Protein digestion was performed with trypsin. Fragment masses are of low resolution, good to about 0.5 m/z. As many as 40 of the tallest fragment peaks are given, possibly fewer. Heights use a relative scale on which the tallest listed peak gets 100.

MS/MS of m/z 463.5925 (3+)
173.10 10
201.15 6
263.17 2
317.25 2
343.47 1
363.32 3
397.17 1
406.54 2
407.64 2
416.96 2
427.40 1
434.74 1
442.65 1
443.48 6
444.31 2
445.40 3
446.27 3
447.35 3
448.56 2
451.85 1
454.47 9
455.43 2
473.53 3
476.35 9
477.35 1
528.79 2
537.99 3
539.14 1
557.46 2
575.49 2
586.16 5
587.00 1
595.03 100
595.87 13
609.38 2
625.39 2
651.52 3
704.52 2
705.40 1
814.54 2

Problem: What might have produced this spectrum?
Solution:
* SLNEIKEVLTDK: very high, 99%

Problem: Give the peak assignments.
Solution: y3 at 363.32, y4 at 476.35, y6 at 704.52, y7 2+ at 416.96, y8 2+ at 473.53, y9 2+ at 537.99, y10 2+ at 595.03, y11 2+ at 651.52, b2 at 201.15, b7 at 814.54, y4 M+1 at 477.35